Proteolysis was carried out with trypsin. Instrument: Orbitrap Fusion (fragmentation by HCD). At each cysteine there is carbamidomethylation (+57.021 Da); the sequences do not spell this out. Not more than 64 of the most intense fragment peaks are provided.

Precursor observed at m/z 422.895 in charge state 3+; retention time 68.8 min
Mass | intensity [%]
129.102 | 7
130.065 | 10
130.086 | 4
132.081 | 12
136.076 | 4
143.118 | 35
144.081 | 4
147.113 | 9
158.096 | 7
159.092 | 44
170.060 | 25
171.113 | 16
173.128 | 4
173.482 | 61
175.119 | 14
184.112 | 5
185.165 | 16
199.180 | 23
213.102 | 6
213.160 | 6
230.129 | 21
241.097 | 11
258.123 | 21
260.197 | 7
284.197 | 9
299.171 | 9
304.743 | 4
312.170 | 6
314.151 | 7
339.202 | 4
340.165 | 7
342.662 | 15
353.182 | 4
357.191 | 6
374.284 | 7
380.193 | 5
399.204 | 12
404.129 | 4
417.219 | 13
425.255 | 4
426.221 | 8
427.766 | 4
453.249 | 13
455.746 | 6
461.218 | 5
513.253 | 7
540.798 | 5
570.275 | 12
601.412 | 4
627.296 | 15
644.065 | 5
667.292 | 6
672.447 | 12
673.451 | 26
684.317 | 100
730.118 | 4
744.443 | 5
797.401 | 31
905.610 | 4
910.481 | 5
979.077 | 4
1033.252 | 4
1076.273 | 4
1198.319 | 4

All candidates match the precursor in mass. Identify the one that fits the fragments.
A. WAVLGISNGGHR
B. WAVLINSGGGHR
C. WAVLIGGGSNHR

(C)
Counting the matched b and y ions gives 11 for A, 12 for B and 15 for C.

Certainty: 0.99
Identified fragments: y1 +R (175.119), y3 +NH (426.221), y4 +S (513.253), y5 +G (570.275), y6 +G (627.296), y6++ (314.151), y7 +G (684.317), y7++ (342.662), y8 +I (797.401), y8++ (399.204), y9 +L (910.481), y9++ (455.746), y11++ +AV (540.798), b2 +WA (258.123), b3 +V (357.191), y7-NH3 (667.292), a2 (230.129), p-NH3+++ (417.219), internal-AV-CO (143.118), internal-AV (171.113), internal-VL-CO (185.165), internal-VL (213.160), internal-AVL (284.197), Imm-W (159.092)